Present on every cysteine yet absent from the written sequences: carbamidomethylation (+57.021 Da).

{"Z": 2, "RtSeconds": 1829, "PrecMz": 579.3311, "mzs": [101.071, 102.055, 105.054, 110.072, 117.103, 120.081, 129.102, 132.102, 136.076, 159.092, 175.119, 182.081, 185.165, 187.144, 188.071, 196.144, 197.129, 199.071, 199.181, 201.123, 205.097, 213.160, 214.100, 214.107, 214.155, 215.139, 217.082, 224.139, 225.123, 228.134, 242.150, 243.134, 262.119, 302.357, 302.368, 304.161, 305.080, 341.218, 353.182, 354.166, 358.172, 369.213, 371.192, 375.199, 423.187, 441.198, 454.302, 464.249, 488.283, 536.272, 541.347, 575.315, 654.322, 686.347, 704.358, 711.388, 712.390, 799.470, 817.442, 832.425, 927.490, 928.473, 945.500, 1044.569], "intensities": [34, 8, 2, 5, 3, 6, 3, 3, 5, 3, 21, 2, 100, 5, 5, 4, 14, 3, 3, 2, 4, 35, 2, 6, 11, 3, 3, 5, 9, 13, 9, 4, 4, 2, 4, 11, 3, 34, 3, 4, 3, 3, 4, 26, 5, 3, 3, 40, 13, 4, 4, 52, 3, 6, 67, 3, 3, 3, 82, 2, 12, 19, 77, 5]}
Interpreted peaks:
y1 +R	175.119
y2 +E	304.161
y3 +A	375.199
y4 +L	488.283
y5 +S	575.315
y6 +E	704.358
y7 +L	817.442
y8 +Q	945.500
y9 +V	1044.569
b2 +LV	213.160
b3 +Q	341.218
b4 +L	454.302
y3-NH3	358.172
y6-H2O	686.347
y8-H2O	927.490
y8-NH3	928.473
y8-H2O^2	464.249
a2	185.165
int ES-H2O	199.071
int SL	201.123
int QL-CO	214.155
int LE-CO	215.139
int ES	217.082
int LE-H2O	225.123
int VQ	228.134
int QL	242.150
int LE	243.134
int QLE-H2O	353.182
int QLE	371.192
imm(Q)	101.071
imm(E)	102.055
Candidate sequences:
* LVQLESLAER [99%]
Modified residues: none; Chemical formula: C50H88N14O17; Precursor error: +2.1 ppm; Bond coverage: 9 of 9; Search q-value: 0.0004; Protein's organism: Legionella pneumophila; Neutral mass: 1156.648 Da

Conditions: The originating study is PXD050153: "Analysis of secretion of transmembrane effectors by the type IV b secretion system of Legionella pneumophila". The material is from Legionella pneumophila. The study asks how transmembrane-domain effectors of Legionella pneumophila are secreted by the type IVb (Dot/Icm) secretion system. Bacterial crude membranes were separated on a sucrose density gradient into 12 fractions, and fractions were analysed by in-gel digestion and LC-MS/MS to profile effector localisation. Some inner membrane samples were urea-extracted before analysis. Cleaved with trypsin. Data were collected with HCD fragmentation on Q Exactive.